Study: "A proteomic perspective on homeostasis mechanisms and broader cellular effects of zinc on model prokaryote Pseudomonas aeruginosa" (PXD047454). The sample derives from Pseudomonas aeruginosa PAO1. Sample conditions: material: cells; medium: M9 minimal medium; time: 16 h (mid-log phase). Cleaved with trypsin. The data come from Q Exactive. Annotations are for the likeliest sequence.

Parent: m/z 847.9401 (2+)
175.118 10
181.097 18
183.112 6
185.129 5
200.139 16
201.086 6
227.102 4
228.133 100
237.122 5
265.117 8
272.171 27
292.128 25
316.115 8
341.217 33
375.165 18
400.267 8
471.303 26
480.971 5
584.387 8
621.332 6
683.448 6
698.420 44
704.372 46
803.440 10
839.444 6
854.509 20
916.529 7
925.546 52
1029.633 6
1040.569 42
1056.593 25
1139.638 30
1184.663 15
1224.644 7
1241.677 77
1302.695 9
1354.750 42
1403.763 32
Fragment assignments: 925.546 (y9); 698.420 (y6); 1040.569 (y10); 1403.763 (y13); 1139.638 (y11); 292.128 (b2); 854.509 (y8); 375.165 (b3-H2O); 175.118 (y1); 1302.695 (y12)
Peptide matches:
1. YQTYVDAGVPELLAR [0.99]
Elemental formula: C77H119N19O24; Error: -1.1 ppm; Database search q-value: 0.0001; Observed mass: 1693.866 Da; Order taken from the database: Y1-Q2, G8-V9, P10-A14
Probable second peptide in the scan: LNILGQMNQVIAKPR, 2+, precursor 847.99. Ions: 228.133 (b2); 272.171 (y2); 341.217 (b3); 400.267 (y3); 471.303 (y4); 584.387 (y5); 1056.593 (y9); 1241.677 (y11); 1354.750 (y12)